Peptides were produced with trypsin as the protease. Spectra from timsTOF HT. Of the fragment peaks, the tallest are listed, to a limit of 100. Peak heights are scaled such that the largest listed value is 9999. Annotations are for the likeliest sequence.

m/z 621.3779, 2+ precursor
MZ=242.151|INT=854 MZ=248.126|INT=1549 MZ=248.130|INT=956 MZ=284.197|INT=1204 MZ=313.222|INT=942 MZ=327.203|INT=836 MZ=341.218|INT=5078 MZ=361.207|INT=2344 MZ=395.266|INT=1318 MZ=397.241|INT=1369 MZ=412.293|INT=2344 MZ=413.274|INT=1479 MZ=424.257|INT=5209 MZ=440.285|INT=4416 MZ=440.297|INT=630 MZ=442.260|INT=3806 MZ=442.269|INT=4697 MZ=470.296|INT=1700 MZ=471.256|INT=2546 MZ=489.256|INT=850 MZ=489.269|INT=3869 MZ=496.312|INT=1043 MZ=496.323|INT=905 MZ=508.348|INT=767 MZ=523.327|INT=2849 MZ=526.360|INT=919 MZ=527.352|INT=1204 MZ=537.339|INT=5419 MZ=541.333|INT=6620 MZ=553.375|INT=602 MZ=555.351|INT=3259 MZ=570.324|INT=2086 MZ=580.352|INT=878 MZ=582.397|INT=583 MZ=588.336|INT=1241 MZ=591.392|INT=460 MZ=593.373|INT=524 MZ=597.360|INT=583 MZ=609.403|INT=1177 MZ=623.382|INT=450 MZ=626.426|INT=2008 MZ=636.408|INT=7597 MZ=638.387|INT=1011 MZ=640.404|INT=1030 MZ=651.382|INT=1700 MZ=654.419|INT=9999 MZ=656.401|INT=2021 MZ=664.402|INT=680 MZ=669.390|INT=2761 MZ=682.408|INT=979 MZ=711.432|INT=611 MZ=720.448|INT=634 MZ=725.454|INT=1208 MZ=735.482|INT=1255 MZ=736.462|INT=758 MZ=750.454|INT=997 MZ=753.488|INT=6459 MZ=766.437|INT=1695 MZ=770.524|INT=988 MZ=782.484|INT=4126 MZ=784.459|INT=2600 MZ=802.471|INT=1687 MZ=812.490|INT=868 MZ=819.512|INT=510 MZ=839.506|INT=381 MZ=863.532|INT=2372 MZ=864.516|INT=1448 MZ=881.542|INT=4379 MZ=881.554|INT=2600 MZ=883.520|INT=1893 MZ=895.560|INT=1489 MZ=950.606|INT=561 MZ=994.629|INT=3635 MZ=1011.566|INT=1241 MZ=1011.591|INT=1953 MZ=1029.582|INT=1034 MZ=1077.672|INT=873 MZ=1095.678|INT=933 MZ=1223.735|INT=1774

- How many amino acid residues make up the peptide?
  The peptide has 12 residues.

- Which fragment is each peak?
  y2 +TQ = 248.126; y3 +L = 361.207; y4 +Q = 489.269; y5 +V = 588.336; y7 +TI = 802.471; y10 +AGV = 1029.582; b3 +LVA = 284.197; b4 +G = 341.218; b5 +V = 440.285; b6 +T = 541.333; b7 +I = 654.419; b8 +V = 753.488; b9 +Q = 881.542; b10 +L = 994.629; b11 +T = 1095.678; y4-H2O = 471.256; y5-H2O = 570.324; y7-H2O = 784.459; y8-H2O = 883.520; y10-H2O = 1011.591; b6-H2O = 523.327; b7-H2O = 636.408; b8-H2O = 735.482; b9-H2O = 863.532; b9-NH3 = 864.516; b11-H2O = 1077.672; a4 = 313.222; a5 = 412.293; a7 = 626.426; int QL = 242.151; int VAGV = 327.203; int VTIV = 413.274; int TIVQ = 442.269

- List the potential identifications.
  LVAGVTIVQLTQ, 99%

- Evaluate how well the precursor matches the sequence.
  Expected m/z 621.3768; deviation +1.7 ppm.

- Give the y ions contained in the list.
  y2, y3, y4, y5, y7 and y10.